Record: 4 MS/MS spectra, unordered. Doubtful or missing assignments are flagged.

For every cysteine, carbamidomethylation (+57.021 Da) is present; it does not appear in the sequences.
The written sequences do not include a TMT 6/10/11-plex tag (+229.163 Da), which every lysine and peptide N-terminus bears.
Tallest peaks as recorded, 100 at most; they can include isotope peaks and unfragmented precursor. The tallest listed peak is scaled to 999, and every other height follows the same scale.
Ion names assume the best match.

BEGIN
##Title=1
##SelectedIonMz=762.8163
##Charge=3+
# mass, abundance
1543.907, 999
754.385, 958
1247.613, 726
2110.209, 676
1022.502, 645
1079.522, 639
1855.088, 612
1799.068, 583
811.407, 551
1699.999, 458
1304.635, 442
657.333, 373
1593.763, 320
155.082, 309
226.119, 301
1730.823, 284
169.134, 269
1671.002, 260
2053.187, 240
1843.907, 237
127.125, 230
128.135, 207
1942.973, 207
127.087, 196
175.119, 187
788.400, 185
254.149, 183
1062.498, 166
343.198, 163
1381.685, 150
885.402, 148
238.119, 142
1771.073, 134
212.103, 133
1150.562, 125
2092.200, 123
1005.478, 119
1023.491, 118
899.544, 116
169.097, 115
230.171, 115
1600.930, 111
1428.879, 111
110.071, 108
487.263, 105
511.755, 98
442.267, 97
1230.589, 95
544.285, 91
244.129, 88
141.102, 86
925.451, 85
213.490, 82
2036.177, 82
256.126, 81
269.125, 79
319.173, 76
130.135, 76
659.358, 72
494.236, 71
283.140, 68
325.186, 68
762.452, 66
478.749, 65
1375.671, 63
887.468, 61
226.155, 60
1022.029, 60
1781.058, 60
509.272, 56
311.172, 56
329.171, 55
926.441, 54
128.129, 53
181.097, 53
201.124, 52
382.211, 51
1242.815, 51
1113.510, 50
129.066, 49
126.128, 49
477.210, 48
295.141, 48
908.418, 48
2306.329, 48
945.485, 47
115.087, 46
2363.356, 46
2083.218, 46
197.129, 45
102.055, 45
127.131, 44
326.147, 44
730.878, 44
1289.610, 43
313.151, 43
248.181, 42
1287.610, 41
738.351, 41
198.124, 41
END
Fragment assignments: nothing assigned
Top hit: unassigned

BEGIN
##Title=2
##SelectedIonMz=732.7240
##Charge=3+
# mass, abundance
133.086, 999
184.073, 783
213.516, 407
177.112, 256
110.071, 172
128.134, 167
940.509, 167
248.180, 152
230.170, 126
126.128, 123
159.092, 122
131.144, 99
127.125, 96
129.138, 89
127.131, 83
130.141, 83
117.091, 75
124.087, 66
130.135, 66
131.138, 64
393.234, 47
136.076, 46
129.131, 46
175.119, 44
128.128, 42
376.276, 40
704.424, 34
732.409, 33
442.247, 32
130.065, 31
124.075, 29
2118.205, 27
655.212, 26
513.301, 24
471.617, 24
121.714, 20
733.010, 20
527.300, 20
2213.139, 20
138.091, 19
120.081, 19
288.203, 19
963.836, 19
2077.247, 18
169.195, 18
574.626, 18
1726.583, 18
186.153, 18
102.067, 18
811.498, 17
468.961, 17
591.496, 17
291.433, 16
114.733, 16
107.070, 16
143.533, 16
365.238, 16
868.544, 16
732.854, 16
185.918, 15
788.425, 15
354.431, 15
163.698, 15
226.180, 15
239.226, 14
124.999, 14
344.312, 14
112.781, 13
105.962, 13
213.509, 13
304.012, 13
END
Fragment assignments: nothing assigned
Top hit: no confident match

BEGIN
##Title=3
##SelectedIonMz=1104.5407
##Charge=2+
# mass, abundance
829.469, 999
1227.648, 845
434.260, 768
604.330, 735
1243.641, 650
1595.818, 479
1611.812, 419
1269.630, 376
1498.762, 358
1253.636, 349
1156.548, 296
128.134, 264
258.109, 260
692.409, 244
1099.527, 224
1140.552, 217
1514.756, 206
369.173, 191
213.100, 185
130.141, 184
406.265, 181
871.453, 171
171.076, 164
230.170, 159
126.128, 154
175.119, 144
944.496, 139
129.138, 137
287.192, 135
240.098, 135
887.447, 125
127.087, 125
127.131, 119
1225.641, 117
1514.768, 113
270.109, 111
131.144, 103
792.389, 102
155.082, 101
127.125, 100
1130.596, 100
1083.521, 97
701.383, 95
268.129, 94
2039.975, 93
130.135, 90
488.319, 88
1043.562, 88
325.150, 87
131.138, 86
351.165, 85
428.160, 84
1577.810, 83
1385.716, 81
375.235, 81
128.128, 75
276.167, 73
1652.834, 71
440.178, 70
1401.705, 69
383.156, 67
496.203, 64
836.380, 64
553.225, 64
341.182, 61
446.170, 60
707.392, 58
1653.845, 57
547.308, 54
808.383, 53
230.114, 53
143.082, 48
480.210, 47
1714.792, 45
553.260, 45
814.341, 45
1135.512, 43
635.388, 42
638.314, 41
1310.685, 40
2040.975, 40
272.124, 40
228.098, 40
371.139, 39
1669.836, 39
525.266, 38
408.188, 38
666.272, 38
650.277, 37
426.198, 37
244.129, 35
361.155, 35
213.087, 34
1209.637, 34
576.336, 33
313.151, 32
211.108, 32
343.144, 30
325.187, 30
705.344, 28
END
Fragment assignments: nothing assigned
Top hit: unknown

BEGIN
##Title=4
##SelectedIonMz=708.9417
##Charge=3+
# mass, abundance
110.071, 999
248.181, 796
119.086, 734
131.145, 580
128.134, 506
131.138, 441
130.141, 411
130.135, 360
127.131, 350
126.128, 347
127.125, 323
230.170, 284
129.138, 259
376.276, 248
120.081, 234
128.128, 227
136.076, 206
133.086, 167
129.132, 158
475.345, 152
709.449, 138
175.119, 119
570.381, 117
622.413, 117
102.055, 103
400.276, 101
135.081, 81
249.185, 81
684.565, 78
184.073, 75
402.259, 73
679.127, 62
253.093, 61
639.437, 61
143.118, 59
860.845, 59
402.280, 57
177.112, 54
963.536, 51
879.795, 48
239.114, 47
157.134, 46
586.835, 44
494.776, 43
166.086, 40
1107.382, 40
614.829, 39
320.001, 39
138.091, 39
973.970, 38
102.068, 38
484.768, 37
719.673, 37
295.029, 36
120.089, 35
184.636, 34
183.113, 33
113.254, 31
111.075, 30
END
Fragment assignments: nothing assigned
Top hit: no reliable match

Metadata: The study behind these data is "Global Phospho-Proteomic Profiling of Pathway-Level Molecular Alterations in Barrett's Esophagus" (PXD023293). The sample derives from Homo sapiens. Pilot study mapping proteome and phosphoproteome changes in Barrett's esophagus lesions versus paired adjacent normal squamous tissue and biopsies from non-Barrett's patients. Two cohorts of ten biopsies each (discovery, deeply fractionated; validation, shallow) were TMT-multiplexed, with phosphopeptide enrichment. Digest: trypsin. Note that the instrument was Q Exactive HF-X. These are deconvoluted peaks, so an ion of higher charge, the precursor included, can appear at its 1+ m/z.